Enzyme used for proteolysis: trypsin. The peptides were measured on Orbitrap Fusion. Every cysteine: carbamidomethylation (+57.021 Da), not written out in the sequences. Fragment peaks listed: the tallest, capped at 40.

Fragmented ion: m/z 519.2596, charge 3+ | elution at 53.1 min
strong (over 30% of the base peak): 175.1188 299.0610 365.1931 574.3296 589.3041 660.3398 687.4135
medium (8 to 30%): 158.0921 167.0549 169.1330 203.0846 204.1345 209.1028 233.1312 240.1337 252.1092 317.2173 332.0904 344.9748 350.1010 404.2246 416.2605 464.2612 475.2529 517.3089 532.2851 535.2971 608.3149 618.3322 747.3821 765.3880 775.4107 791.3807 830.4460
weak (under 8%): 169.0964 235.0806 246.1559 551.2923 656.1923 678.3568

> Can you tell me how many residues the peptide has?
It contains 15 residues.

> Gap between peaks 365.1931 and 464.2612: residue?
They sit 99.0681 apart, and that matches valine (V) (residue mass 99.0684).

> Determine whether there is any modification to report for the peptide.
No.

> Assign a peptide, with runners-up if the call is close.
NHLVATEMAGGAQTR
How sure: 0.99

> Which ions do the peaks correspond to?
{"175.12": "y1", "404.22": "y3", "532.29": "y5", "589.30": "y6", "660.34": "y7", "791.38": "y8", "252.11": "b2", "365.19": "b3", "464.26": "b4", "535.30": "b5", "765.39": "b7", "158.09": "y1-NH3", "235.08": "b2-NH3", "618.33": "b6-H2O", "747.38": "b7-H2O", "203.08": "internal-MA"}

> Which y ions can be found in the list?
y1, y3, y5, y6, y7 and y8.